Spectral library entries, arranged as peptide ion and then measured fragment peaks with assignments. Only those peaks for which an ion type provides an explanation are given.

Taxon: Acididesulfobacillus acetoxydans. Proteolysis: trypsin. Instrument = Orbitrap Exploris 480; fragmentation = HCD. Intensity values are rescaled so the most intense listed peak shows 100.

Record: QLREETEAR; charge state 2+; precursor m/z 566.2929
112.087 <19> [R-NH3 immonium]
158.094 <7> [y1-NH3]
175.120 <77> [y1]
229.131 <8> [y2-NH3]
246.157 <62> [y2]
476.252 <10> [y4]
557.289 <100> [prec-H2O++]
656.340 <13> [b5]
734.337 <10> [y6]
858.439 <11> [a7]
886.429 <53> [b7]
Match probability: 98%

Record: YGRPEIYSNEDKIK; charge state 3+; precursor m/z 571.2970
129.103 <33> [y1-H2O]
130.087 <7> [y1-NH3]
136.076 <100> [Y immonium]
147.114 <13> [y1]
251.103 <6> [int(YS)]
358.692 <6> [b6++]
417.224 <7> [y7++]
503.322 <9> [y4]
603.291 <54> [b5]
632.365 <9> [y5]
688.383 <12> [a6]
716.376 <65> [b6]
746.405 <20> [y6]
766.396 <7> [y13-NH3++]
816.419 <11> [y7-NH3]
833.437 <41> [y7]
879.437 <15> [b7]
966.480 <7> [b8]
996.508 <13> [y8]
Match probability: 99%

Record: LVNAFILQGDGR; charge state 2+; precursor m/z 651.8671
101.072 <8> [Q immonium]
120.081 <17> [F immonium]
158.094 <11> [y1-NH3]
175.120 <17> [y1]
185.166 <65> [a2]
186.089 <14> [int(NA)]
213.161 <32> [b2]
232.142 <27> [y2]
327.205 <41> [b3]
333.157 <21> [int(NAF)]
398.241 <18> [b4]
404.189 <23> [y4]
446.242 <13> [int(NAFI)]
532.248 <28> [y5]
545.311 <10> [b5]
645.335 <99> [y6]
758.420 <84> [y7]
905.490 <84> [y8]
976.526 <36> [y9]
1073.544 <9> [y10-NH3]
1090.569 <100> [y10]
1189.634 <8> [y11]
Match probability: 99%